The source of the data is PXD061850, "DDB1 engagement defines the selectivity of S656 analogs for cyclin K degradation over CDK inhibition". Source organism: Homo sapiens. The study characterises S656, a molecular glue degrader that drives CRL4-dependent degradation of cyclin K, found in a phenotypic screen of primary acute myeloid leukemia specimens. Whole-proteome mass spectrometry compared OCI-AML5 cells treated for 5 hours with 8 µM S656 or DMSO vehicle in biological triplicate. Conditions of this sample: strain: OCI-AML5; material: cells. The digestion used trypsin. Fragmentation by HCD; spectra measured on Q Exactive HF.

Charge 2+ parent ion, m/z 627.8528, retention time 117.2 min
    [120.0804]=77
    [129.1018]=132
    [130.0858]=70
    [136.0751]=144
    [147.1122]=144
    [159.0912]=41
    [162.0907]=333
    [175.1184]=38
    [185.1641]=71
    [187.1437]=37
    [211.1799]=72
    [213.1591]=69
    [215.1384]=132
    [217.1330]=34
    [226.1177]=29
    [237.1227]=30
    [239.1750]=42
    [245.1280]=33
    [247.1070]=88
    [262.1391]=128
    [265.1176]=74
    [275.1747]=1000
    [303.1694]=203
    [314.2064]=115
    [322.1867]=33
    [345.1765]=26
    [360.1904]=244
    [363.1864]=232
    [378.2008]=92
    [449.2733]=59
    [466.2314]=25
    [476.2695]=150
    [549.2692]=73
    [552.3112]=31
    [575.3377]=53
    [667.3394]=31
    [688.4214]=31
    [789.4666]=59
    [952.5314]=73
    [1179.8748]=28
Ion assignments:
ion	m/z
y1 +K	147.1122
y2 +D	262.1391
y3 +T	363.1864
y4 +I	476.2695
y5 +V	575.3377
y6 +L	688.4214
y7 +T	789.4666
y8 +Y	952.5314
b2 +(+26)-YL	303.1694
b3 +Y	466.2314
y1-H2O	129.1018
y1-NH3	130.0858
y3-H2O	345.1765
b4-H2O	549.2692
a1	162.0907
a2	275.1747
int LV-CO	185.1641
int TL-CO	187.1437
int LV	213.1591
int TL	215.1384
int YT-CO	237.1227
int YT-H2O	247.1070
int YT	265.1176
int TLV	314.2064
int LYT-H2O	360.1904
int LYT	378.2008
immonium Y	136.0751
Peptide: (+26)-YLYTLVITDK
Match confidence: 85%
Next best: something else [15%]
PTMs: an acetaldehyde adduct on the N-terminus
Matched intensity: 87%
Cleavages seen: 8 of 9
Measured neutral mass: 1253.691 Da
Stretches of unproven order: Y1-L2